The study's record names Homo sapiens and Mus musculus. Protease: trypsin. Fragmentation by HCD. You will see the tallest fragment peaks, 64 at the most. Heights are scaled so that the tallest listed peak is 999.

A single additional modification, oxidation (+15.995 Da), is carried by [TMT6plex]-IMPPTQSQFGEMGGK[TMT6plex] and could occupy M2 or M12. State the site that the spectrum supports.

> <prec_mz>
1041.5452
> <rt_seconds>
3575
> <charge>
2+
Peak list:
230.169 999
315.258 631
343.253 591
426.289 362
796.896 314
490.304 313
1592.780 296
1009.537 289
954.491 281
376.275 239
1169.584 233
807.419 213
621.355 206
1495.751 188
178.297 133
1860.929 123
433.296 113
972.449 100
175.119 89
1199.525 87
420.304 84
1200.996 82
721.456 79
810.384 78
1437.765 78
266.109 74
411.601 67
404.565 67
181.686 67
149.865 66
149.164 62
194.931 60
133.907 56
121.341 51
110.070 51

The site is M2: [TMT6plex]-IM[Oxidation]PPTQSQFGEMGGK[TMT6plex]. Supporting ion data: y13^2+ at 796.896, y7 at 954.491 and y9 at 1169.584. Fit: M2, not M12.

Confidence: 0.99
Explained peaks:
230.169  tag ion
315.258  a1
343.253  b1
376.275  y1
426.289  b2-CH4SO
433.296  y2
621.355  y4
796.896  y13^2+
807.419  y6
954.491  y7
1009.537  p-CH4SO^2+
1169.584  y9
1495.751  y12
1592.780  b12